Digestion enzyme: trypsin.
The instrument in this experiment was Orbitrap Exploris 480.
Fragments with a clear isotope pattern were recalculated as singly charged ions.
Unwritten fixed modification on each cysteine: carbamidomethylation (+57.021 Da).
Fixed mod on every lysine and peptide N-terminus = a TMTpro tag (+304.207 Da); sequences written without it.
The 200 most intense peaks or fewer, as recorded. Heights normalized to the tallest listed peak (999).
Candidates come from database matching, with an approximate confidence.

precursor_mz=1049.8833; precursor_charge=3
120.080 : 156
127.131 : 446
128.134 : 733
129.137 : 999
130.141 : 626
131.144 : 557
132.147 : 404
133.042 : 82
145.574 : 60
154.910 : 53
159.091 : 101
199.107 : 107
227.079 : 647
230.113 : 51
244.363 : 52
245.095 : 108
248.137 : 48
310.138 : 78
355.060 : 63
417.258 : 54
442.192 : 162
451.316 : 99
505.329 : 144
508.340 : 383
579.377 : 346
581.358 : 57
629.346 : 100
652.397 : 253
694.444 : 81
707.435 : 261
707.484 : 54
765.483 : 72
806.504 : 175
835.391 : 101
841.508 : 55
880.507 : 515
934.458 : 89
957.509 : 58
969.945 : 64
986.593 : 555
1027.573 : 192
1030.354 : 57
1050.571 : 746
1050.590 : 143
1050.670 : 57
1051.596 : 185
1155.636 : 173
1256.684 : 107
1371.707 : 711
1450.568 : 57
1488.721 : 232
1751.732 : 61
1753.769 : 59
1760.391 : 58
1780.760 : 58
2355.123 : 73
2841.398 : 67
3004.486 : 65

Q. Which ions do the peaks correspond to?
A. 120.080 immonium F; 127.131 reporter; 128.134 reporter; 129.137 reporter; 130.141 reporter; 131.144 reporter; 132.147 reporter; 159.091 immonium W; 199.107 int(PT); 230.113 int(QT); 245.095 int(PM[Oxidation]); 442.192 int(QTDP); 451.316 y1; 505.329 b2; 508.340 y2; 579.377 y3; 652.397 b3; 707.435 y4; 765.483 b4; 806.504 y5; 880.507 b5; 986.593 y7-CH4SO; 1027.573 b6; 1155.636 b7; 1256.684 b8; 1371.707 b9

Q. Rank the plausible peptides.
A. TVFLDFQTDPTENVWPM[Oxidation]VQAGK
Certainty: 0.99

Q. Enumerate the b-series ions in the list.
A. b2, b3, b4, b5, b6, b7, b8 and b9.

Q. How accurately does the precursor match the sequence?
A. That is an error of +1.2 ppm, since the calculated m/z is 1049.8821.